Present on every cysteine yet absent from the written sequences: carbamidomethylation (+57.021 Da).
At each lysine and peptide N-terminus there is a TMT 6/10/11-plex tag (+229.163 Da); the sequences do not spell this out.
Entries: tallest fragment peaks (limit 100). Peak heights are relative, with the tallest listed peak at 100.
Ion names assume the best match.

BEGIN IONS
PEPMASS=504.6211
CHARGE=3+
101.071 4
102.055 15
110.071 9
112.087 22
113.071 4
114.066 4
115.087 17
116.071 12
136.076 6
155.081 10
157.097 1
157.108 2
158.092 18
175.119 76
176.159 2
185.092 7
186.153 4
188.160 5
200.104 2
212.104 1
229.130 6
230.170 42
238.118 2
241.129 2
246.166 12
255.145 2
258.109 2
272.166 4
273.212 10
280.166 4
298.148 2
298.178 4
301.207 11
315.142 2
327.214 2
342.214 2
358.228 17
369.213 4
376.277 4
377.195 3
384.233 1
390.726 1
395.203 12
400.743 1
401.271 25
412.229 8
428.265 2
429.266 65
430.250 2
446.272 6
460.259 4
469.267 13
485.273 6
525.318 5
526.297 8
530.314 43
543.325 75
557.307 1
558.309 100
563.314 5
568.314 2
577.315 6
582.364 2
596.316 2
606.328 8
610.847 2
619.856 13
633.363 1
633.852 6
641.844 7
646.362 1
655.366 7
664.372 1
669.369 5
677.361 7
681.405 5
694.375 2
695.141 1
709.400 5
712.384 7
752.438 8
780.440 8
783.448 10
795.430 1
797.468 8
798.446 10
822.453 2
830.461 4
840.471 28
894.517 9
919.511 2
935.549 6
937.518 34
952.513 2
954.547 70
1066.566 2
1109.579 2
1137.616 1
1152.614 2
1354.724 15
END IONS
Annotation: 175.12 (y1 +R), 446.27 (y4 +SLA), 543.33 (y5 +P), 272.17 (y5++), 400.74 (y7++ +TR), 954.55 (y9 +PG), 606.33 (y12++ +GAE), 301.21 (b1 +A), 358.23 (b2 +G), 429.27 (b3 +A), 558.31 (b4 +E), 655.37 (b5 +P), 712.38 (b6 +G), 485.27 (b8++ +TR), 577.32 (b10++ +PS), 633.85 (b11++ +L), 669.37 (b12++ +A), 157.11 (y1-H2O), 158.09 (y1-NH3), 229.13 (y2-NH3), 342.21 (y3-NH3), 428.27 (y4-H2O), 525.32 (y5-H2O), 526.30 (y5-NH3), 783.45 (y7-NH3), 840.47 (y8-NH3), 937.52 (y9-NH3), 469.27 (y9-NH3++), 694.38 (b6-H2O), 952.51 (b8-NH3), 273.21 (a1), 401.27 (a3), 530.31 (a4), 155.08 (internal PG), 157.10 (internal PS-CO), 185.09 (internal PS), 258.11 (internal GAE), 280.17 (internal PSL-H2O), 298.18 (internal PSL), 369.21 (internal PSLA), 412.23 (internal PGTR), 596.32 (internal PGTRPS), 102.06 (imm(E)), 112.09 (imm(R-NH3)), 230.17 (tag ion)
Sequence: AGAEPGTRPSLAR, 99%
Chemical formula: C61[13C]4H111N20[15N]O20; Error: -0.3 ppm; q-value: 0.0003; Protein: Myosin light chain kinase 3 (MYLK3, Q32MK0); Location: 420-432; Taxon: Homo sapiens; Measured neutral mass: 1510.841 Da; Residues whose order the peaks leave open: T7-R8

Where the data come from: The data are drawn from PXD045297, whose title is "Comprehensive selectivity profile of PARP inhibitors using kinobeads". The analysed material came from Homo sapiens. The sample: material: lysate mix of HEK293, K-562, HepG2 cells and placenta; method: kinobeads pull-down, TMT labelled. Peptides were generated by digestion with trypsin.